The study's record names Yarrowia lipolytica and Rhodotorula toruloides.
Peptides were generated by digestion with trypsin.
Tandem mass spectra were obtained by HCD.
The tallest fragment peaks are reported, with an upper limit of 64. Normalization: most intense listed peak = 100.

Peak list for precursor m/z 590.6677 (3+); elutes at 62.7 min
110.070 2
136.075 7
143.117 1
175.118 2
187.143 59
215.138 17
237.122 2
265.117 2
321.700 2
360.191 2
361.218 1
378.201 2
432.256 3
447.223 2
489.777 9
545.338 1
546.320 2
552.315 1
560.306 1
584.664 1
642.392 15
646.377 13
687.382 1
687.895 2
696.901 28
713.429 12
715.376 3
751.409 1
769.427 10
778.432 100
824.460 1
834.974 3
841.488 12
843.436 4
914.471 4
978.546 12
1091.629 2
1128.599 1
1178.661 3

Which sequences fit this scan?
TLYTLSLHQAPIASVR
Confidence: 99%

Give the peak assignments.
110.070 is immonium H | 136.075 is immonium Y | 175.118 is y1 | 187.143 is a2 | 215.138 is b2 | 237.122 is internal YT-CO | 265.117 is internal YT | 321.700 is y6^2 | 360.191 is b3-H2O | 361.218 is y3 | 378.201 is b3 | 432.256 is y4 | 489.777 is y9^2 | 545.338 is y5 | 546.320 is y10^2 | 584.664 is p-H2O^3 | 642.392 is y6 | 646.377 is y12^2 | 687.895 is y13-H2O^2 | 696.901 is y13^2 | 713.429 is y7 | 769.427 is y14-H2O^2 | 778.432 is y14^2 | 824.460 is y8-NH3 | 834.974 is y15^2 | 841.488 is y8 | 978.546 is y9 | 1091.629 is y10 | 1128.599 is b10 | 1178.661 is y11

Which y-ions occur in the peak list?
y1, y3, y4, y5, y6, y7, y8, y9, y10, y11, y12, y13, y14 and y15.

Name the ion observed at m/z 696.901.
m/z 696.901: y13^2, the last 13 residues (TLSLHQAPIASVR), charge 2+.

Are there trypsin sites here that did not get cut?
Zero.

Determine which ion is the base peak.
m/z 778.432: y14^2, the last 14 residues (YTLSLHQAPIASVR), charge 2+.